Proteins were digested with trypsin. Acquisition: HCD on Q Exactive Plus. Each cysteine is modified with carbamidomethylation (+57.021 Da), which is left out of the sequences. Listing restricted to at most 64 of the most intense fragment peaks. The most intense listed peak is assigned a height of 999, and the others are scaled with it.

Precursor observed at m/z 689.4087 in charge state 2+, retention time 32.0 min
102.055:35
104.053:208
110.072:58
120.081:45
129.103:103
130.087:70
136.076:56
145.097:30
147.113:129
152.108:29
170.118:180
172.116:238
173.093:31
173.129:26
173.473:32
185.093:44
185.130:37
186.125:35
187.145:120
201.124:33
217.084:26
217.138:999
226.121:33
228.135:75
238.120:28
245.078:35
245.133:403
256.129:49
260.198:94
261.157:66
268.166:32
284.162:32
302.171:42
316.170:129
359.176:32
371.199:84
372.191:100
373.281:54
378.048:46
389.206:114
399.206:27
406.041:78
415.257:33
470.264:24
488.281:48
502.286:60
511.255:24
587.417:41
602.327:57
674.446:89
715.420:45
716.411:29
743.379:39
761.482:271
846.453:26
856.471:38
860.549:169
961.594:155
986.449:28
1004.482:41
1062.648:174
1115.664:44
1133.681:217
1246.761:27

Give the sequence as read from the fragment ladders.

Precursor (2+) at m/z 689.4087: neutral mass 1376.803 Da.

The y ions, taken from the C-terminus, build up from water plus a proton (19.018):
y1 147.113: +128.095 = K
y2 260.198: +113.085 = L/I
y3 373.281: +113.083 = L/I
y? 587.417: +214.136 = tentatively L/I + T, order unknown
y? 674.446: +87.029 = S
y? 761.482: +87.036 = S
y? 860.549: +99.067 = V
y? 961.594: +101.045 = T
y? 1062.648: +101.054 = T
y? 1133.681: +71.033 = A
y? 1246.761: +113.080 = L/I
Going from the last y ion to the whole peptide (MH+): 131.05 = M

The b ladder begins at 1.007 (a proton) and is read from the N-terminus:
b2 245.133: +244.126 = tentatively F + P, or L/I + M, order unknown
b3 316.170: +71.037 = A

What the steps support is MLATTVSS<gap 214.136>LLK; they leave the rest open. Read L as L or I.

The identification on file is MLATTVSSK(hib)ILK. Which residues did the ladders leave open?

The gap of 214.136 is K(hib), calculated 214.132.
Whole peptide: calculated 1376.795 Da, measured 1376.803.

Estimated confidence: 0.90
Fragment annotation: {"104.053": "immonium M", "129.103": "y1-H2O", "130.087": "y1-NH3", "145.097": "int AT-CO", "147.113": "y1", "173.093": "int AT", "173.129": "int TV-CO", "185.130": "int LA", "201.124": "int TV", "217.138": "a2", "245.133": "b2", "260.198": "y2", "284.162": "int SK(hib)-H2O", "302.171": "int SK(hib)", "316.170": "b3", "373.281": "y3", "389.206": "int SSK(hib)", "399.206": "b4-H2O", "415.257": "int SK(hib)I", "502.286": "int SSK(hib)I", "587.417": "y4", "674.446": "y5", "761.482": "y6", "860.549": "y7", "961.594": "y8", "1062.648": "y9", "1115.664": "y10-H2O", "1133.681": "y10", "1246.761": "y11"}